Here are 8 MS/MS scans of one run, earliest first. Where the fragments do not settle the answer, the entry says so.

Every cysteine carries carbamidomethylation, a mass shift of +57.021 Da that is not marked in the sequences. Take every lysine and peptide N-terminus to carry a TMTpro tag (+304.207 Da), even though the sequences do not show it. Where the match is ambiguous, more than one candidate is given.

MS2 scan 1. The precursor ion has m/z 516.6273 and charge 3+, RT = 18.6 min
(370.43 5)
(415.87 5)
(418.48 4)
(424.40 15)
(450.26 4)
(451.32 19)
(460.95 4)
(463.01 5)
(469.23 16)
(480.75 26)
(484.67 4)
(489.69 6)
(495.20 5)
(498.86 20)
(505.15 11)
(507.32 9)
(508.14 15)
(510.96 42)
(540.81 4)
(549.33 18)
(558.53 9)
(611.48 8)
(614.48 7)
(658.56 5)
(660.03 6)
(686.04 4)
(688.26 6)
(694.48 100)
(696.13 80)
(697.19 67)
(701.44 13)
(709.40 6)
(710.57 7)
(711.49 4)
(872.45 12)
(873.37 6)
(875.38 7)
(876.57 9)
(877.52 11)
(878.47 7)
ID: REQESYK (firm)
Assigned peaks:
424.40 → b4 2+
451.32 → y1
510.96 → prec-H2O 3+
549.33 → b6 2+
614.48 → y2
701.44 → y3

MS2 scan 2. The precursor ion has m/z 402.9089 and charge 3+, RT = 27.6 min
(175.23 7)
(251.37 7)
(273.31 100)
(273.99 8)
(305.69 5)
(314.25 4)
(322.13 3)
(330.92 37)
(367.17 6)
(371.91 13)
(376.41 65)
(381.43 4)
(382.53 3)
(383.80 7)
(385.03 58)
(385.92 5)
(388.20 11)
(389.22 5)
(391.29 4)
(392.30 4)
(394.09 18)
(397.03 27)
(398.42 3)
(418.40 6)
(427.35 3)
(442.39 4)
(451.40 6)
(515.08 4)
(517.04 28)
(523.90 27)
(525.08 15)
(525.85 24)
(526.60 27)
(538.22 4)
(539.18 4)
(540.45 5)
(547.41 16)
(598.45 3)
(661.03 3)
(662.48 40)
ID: LEDIRTR (tentative) or LEDTIRR (speculative) or IEDTLRR (speculative)
Assigned peaks (first sequence):
175.23 → y1
273.31 → y4 2+
330.92 → y5 2+
388.20 → b4 2+
397.03 → prec-H2O 3+
418.40 → b1
517.04 → b6 2+
547.41 → b2
662.48 → b3

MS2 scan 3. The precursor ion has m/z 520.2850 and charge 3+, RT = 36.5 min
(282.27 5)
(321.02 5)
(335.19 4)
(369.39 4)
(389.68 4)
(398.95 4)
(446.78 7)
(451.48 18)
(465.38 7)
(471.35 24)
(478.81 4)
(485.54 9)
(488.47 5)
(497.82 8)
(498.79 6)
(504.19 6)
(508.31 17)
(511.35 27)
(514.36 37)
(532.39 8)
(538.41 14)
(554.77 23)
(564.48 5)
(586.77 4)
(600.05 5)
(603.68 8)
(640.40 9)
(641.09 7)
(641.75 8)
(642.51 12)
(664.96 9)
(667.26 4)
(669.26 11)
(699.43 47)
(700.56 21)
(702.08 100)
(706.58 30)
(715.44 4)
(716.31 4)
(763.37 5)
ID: NLACEESK (firm)
Assigned peaks:
398.95 → y4 2+
446.78 → b5 2+
451.48 → y1
478.81 → y5 2+
511.35 → b6 2+
532.39 → b2
538.41 → y2
554.77 → b7 2+
763.37 → b4

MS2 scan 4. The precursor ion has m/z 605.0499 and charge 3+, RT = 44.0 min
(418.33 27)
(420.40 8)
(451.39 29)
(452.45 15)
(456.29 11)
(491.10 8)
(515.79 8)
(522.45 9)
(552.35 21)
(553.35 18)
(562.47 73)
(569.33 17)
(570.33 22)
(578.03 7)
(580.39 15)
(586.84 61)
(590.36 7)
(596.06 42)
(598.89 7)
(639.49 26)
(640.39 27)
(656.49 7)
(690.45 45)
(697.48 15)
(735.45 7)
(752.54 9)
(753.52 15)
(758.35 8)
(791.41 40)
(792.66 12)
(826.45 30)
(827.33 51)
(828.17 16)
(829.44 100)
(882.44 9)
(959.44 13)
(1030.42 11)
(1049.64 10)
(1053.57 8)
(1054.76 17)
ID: DTLGKPAAK (firm)
Assigned peaks:
420.40 → b1
451.39 → y1
522.45 → y2
590.36 → y6 2+
690.45 → y4
697.48 → y8 2+

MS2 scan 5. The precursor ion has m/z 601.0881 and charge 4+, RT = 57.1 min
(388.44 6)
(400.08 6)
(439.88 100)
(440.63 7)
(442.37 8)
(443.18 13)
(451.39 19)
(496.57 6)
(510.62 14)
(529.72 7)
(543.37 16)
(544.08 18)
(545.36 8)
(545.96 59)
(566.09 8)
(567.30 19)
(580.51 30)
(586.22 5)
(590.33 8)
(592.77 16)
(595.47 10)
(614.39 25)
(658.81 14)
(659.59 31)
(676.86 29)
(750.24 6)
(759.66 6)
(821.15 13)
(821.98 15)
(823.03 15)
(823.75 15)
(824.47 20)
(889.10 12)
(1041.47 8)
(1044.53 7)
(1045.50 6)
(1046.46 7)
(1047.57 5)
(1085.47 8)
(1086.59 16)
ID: HLAEEKPDGLINEATR (firm)
Assigned peaks:
442.37 → b1
443.18 → b5 2+
510.62 → b8 3+
543.37 → y10 2+
567.30 → b10 3+
590.33 → y5
592.77 → y13 3+
658.81 → b6 2+
759.66 → y11 2+
1085.47 → y10

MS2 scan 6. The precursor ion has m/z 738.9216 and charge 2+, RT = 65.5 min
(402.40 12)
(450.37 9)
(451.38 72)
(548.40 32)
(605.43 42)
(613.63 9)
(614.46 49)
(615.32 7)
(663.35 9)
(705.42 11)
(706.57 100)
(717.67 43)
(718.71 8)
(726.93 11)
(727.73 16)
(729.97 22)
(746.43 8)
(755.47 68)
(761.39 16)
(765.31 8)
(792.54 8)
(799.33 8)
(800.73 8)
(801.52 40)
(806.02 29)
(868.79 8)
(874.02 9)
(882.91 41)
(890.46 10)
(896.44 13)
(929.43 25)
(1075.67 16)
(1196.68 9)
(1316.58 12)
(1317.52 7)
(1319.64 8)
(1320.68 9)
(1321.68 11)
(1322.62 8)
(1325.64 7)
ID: GFFGSEPK (tentative)
Assigned peaks:
402.40 → y5-H2O 2+
451.38 → y1
548.40 → y2
729.97 → prec-H2O 2+
746.43 → y4-H2O
929.43 → b6

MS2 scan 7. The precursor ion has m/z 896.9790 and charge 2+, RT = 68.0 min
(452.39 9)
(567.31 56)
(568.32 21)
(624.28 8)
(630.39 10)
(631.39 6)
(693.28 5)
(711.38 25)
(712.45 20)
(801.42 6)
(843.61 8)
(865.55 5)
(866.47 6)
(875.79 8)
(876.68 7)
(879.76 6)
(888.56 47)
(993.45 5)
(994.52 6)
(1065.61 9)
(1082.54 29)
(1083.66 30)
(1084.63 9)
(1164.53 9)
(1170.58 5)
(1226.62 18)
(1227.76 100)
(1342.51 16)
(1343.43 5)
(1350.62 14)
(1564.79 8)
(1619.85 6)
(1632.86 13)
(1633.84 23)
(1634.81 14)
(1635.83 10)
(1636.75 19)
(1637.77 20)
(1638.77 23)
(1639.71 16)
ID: FDGSPGQAVGEVVAR (firm)
Assigned peaks:
452.39 → b1
567.31 → b2
568.32 → b2 iso1
624.28 → b3
630.39 → y6
693.28 → b4-H2O
711.38 → b4
865.55 → b6
993.45 → b7
1065.61 → y11-NH3
1082.54 → y11
1226.62 → y13

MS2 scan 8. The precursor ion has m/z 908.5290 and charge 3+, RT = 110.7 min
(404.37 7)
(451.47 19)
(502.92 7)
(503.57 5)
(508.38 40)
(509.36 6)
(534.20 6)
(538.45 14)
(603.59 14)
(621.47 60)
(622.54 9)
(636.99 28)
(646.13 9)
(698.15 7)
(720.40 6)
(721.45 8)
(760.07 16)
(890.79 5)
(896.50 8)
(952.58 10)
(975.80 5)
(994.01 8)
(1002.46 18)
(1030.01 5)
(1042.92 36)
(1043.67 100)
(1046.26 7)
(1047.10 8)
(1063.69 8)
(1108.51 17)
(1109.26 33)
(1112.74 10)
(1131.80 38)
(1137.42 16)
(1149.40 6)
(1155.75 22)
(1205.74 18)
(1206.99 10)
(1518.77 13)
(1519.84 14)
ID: VPDVLFTTIDLPTDATVIGK (good)
Assigned peaks:
404.37 → b1
451.47 → y1
508.38 → y2
509.36 → y2 iso1
603.59 → y9 2+ or y3-H2O
621.47 → y3
622.54 → y3 iso1
646.13 → b9 2+
720.40 → y4
760.07 → b11 2+
975.80 → b6
994.01 → b16-H2O 2+ or b16-NH3 2+
1002.46 → b16 2+
1042.92 → b17-H2O 2+
1108.51 → y8 or b18 2+
1137.42 → b19 2+
1205.74 → y9
1518.77 → b11
1519.84 → b11 iso1

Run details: The sample is from Homo sapiens. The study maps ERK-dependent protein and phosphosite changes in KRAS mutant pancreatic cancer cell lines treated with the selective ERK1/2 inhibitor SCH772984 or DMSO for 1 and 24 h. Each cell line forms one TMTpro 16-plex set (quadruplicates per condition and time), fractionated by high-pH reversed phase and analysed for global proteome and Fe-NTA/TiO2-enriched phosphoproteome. The sample: material: cultured cells; health: pancreatic ductal adenocarcinoma (KRAS mutant); extract: total peptides (global proteome); multiplexed conditions: SCH772984 1 uM vs vehicle (DMSO), 1 h and 24 h; fraction: 16. Digested with trypsin. Recorded with CID fragmentation (instrument: Orbitrap Fusion Lumos). Fragments were measured at unit resolution, so match them within 0.5 m/z.